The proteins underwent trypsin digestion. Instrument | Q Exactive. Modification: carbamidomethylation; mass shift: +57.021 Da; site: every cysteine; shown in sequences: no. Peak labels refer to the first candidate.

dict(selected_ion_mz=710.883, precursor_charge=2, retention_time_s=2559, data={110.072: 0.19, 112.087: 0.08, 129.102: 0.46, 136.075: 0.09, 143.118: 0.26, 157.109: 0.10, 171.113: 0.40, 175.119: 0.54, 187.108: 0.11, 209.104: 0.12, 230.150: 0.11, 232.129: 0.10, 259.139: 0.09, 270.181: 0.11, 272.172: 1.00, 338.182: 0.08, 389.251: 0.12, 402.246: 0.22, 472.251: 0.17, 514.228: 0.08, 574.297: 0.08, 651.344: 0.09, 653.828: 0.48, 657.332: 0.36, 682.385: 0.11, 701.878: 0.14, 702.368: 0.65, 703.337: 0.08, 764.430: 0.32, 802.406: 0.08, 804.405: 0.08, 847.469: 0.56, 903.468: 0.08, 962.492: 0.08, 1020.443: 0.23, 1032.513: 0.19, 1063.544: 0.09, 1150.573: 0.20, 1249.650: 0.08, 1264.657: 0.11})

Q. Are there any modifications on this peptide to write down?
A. No, there is none to report.

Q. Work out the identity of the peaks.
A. 112.087: Imm-R-17 | 157.109: y1-18 | 175.119: y1 | 259.139: y2-17 | 389.251: y3 | 657.332: b7 | 701.878: p-18^2+ | 702.368: p-17^2+ | 764.430: y6 | 804.405: b8 | 903.468: b9 | 1032.513: b10 | 1264.657: y12

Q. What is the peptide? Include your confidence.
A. RGASVADFVEITR
P(correct): 0.99
Other candidates: none close

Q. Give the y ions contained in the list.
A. y1, y3, y6 and y12.